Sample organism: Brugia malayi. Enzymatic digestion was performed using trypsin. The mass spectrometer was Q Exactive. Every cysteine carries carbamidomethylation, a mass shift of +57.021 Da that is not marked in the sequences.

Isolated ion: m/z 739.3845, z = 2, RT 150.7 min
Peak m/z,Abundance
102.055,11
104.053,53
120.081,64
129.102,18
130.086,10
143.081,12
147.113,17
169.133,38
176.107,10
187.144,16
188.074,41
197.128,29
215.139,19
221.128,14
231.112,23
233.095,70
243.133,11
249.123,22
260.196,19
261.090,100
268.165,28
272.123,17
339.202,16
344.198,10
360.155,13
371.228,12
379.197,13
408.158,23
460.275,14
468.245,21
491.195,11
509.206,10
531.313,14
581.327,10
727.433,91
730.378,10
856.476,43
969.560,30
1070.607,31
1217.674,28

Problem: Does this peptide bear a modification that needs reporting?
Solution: No reportable modification.

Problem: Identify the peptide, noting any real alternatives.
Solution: MEFTLEPVAAELK (near certain)

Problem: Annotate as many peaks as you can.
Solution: y_1 +K 147.113, y_2 +L 260.196, y_4 +AE 460.275, y_5 +A 531.313, y_7 +PV 727.433, y_8 +E 856.476, y_9 +L 969.560, y_10 +T 1070.607, y_11 +F 1217.674, b_2 +ME 261.090, b_3 +F 408.158, b_4 +T 509.206, y_1-H2O 129.102, y_1-NH3 130.086, y_3-H2O 371.228, b_4-H2O 491.195, a_2 233.095, precursor-H2O^2 730.378, internal-AA 143.081, internal-PV-CO 169.133, internal-TL-CO 187.144, internal-PV 197.128, internal-TL 215.139, internal-FT-CO 221.128, internal-FT-H2O 231.112, internal-LE 243.133, internal-FT 249.123, internal-PVA 268.165, internal-AAE 272.123, internal-PVAA 339.202, internal-PVAAE 468.245, internal-PVAAEL 581.327, imm. E 102.055, imm. M 104.053, imm. F 120.081

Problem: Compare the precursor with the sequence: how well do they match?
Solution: Theory gives m/z 739.3840; the error is then +0.7 ppm.